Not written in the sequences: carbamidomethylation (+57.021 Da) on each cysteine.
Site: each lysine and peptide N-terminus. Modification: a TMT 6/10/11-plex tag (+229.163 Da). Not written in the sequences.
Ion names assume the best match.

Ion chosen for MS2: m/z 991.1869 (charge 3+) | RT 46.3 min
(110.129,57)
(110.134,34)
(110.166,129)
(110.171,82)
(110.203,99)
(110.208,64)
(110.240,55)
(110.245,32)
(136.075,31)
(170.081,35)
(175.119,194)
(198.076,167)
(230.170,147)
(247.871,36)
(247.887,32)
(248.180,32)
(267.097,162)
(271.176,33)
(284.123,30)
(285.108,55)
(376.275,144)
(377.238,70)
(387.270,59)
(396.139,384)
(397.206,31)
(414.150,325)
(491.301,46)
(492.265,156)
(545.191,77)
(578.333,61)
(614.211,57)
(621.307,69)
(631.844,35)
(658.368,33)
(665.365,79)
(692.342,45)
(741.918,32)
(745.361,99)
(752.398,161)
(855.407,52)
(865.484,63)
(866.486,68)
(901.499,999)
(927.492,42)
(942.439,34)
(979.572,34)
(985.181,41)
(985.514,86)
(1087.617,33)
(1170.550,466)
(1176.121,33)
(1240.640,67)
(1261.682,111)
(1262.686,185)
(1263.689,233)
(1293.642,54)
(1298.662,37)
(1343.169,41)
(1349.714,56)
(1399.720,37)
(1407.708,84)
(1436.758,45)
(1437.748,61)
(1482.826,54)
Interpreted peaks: imm. Y (136.075), y_1 (175.119), whole tag (230.170), y_2-NH3 (271.176), b_1 (377.238), y_3 (387.270), b_2 (492.265), b_3 (621.307), b_4 (692.342), y_15^2 (741.918), b_10^2 (745.361), b_5 (855.407), y_17^2 (901.499), b_6 (942.439), prec-H2O^3 (985.181), prec-NH3^3 (985.514), y_11 (1087.617), b_8 (1170.550), y_22^2 (1176.121), y_23^2 (1240.640), y_15 (1482.826)
Putative peptide: FDEAYSIDYRPGQIGTGVVASEVIR
Conf.: 90%
Calculated monoisotopic mass: 2970.5290 Da
Precursor error: +3.3 ppm
Matched intensity: 43%
Bonds covered: 11 of 24
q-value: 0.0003
Observed mass: 2970.539 Da
Residues the ladder does not order: I7-D8, Y9-R10, P11-I14, G15-E22, V23-I24

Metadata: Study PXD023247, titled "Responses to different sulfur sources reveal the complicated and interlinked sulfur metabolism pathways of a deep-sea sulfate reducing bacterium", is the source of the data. Taxon: Oceanidesulfovibrio marinus. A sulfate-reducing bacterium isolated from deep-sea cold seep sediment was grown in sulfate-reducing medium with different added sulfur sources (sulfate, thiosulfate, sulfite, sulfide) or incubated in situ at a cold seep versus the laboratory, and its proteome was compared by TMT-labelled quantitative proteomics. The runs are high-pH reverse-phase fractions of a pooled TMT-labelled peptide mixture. Proteins were proteolysed with trypsin. MS2 spectra: HCD, acquired on Q Exactive Plus.